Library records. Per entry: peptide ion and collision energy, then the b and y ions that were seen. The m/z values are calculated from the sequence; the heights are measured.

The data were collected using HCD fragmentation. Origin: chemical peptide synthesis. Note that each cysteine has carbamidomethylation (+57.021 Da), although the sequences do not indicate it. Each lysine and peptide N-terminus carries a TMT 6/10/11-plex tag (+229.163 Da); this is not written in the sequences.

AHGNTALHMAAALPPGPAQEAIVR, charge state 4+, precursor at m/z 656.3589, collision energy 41
[175.119,24] y1
[274.187,4] y2
[301.207,5] b1
[305.169,2] b4^2
[344.524,9] b8^3
[355.693,7] b5^2
[387.271,4] y3
[388.204,6] b9^3
[391.211,21] b6^2
[411.884,12] b10^3
[435.563,6] b11^3
[438.266,3] b2
[442.253,11] y8^2
[447.753,19] b7^2
[458.309,15] y4
[470.764,3] y9^2
[495.288,2] b3
[516.283,100] b8^2
[519.291,17] y10^2
[567.817,36] y11^2
[581.803,46] b9^2
[587.351,14] y5
[609.331,3] b4
[617.322,78] b10^2
[652.840,52] b11^2
[688.359,21] b12^2
[710.378,6] b5
[715.410,18] y6
[781.415,18] b6
[786.447,16] y7
[883.500,17] y8
[894.500,48] b7
[940.521,23] y9
[1031.558,3] b8
[1037.574,32] y10
[1134.627,3] y11

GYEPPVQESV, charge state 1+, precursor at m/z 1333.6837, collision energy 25
[287.192,2] b1
[450.255,7] b2
[462.219,1] y4
[579.298,64] b3
[658.341,2] y6
[676.350,13] b4
[755.393,100] y7
[872.472,22] b6
[884.436,2] y8
[1000.530,18] b7
[1047.499,1] y9
[1129.573,19] b8
[1216.605,9] b9

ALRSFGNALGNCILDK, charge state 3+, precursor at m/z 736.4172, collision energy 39
[285.700,4] b3^2
[301.207,6] b1
[329.216,1] b4^2
[376.276,100] y1
[414.291,4] b2
[431.261,3] b6^2
[488.282,16] b7^2
[491.303,48] y2
[523.801,24] b8^2
[570.393,2] b3
[580.343,17] b9^2
[604.387,68] y3
[608.854,17] b10^2
[665.875,26] b11^2
[717.471,17] y4
[745.890,20] b12^2
[802.432,6] b13^2
[819.430,3] y13^2
[877.501,8] y5
[897.480,1] y14^2
[916.488,5] b15^2
[975.557,5] b7
[991.544,3] y6
[1046.594,6] b8
[1048.566,11] y7
[1159.678,3] b9
[1161.650,2] y8
[1216.700,3] b10
[1330.743,4] b11

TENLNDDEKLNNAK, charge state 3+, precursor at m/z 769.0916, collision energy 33
[331.218,18] b1
[376.276,28] y1
[447.313,19] y2
[460.260,26] b2
[561.356,17] y3
[573.374,23] y6^2
[574.303,17] b3
[637.895,100] y7^2
[675.399,32] y4
[687.387,17] b4
[695.409,67] y8^2
[752.922,5] y9^2
[759.396,44] b9^2
[788.483,23] y5
[801.430,18] b5
[809.944,14] y10^2
[815.938,25] b10^2
[866.486,9] y11^2
[872.960,16] b11^2
[916.457,47] b6
[923.507,22] y12^2
[929.981,15] b12^2
[965.500,17] b13^2
[988.028,16] y13^2
[1031.484,58] b7
[1160.527,12] b8